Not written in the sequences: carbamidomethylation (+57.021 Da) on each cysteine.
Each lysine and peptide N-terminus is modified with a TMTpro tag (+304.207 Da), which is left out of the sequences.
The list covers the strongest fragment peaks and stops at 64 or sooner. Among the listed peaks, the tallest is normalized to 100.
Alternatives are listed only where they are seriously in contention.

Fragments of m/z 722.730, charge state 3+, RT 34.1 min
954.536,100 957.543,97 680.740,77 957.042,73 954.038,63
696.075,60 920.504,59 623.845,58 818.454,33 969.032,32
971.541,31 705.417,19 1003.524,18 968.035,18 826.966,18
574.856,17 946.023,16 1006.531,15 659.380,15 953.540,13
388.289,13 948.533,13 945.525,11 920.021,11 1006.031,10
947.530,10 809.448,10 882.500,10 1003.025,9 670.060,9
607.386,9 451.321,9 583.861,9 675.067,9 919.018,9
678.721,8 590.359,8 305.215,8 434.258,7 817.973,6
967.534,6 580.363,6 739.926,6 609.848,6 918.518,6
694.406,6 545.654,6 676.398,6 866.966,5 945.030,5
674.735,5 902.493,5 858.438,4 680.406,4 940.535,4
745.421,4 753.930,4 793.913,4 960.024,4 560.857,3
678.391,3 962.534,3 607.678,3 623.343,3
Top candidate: ERS[Phospho]GKPENEK
How sure: 99%
Modified residues: phosphorylation on S3 | Calculated mass: 2165.1663 Da | Matched intensity: 23% | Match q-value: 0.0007 | Source protein: Eukaryotic translation initiation factor 3 subunit A (PF3D7_1212700, Q8I5S6) | Residues: 1240-1249
Identified fragments: whole tag = 305.215; b(1) = 434.258; y(1) = 451.321; b(5)-H3PO4 2+ = 574.856; y(2) = 580.363; b(2) = 590.359; b(5) 2+ = 623.845; b(3)-H3PO4 = 659.380; y(3)-H2O = 676.398; y(3) = 694.406; y(7) 2+ = 705.417; y(8)-H3PO4 2+ = 739.926; b(8) 2+ = 793.913; b(9)-H3PO4 2+ = 809.448; y(9)-H3PO4 2+ = 817.973; b(9) 2+ = 858.438; y(9) 2+ = 866.966; y(5)-H2O = 902.493; y(5) = 920.504

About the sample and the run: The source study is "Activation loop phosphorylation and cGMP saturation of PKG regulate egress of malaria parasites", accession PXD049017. Sample organism: Plasmodium falciparum 3D7. Saponin-lysed schizonts, urea extraction, LysC/trypsin digestion, TMTpro 18-plex labelling, SMOAC (TiO2 and Fe-NTA) phosphopeptide enrichment, high-pH reversed-phase fractionation; nanoLC on 50 cm EASY-Spray column, Orbitrap DDA with HCD MS2 and SPS MS3. The sample: strain: 3D7; material: schizonts; treatment: compound 2 for 2 h then washout for 15 min; extract: phosphopeptides (SMOAC TiO2 and Fe-NTA), high pH reversed-phase fraction; tmt mix: PKG-GFP control, pkg T695A and pkg T695E lines (rapamycin treated), 3 biological x 2 technical replicates; fraction: 4. The sample was digested using trypsin. The instrument was Orbitrap Eclipse, and the fragmentation method was CID.